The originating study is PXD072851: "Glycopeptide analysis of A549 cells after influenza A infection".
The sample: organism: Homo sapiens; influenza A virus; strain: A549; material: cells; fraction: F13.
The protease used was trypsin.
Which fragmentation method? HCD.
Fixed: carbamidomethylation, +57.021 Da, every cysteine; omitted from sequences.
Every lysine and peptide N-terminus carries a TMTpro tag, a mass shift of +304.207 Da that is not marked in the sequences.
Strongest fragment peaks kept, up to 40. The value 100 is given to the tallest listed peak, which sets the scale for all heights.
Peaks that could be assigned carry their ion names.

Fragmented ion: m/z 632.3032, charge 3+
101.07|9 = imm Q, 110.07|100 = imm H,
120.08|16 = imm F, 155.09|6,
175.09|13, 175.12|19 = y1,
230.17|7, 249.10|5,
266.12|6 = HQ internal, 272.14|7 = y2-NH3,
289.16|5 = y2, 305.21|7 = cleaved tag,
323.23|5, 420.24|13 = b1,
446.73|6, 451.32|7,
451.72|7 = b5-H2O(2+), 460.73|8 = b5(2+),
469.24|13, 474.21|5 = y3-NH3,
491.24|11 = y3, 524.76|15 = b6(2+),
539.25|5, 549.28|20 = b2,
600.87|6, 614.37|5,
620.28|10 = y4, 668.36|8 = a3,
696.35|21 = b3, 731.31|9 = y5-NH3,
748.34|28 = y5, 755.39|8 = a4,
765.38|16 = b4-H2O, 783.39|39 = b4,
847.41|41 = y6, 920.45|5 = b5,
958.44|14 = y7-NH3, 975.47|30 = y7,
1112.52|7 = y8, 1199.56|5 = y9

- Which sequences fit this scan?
  DEFSHQVQEW[+15.9949]NR 0.90

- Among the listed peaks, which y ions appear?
  y1, y2, y3, y4, y5, y6, y7, y8 and y9.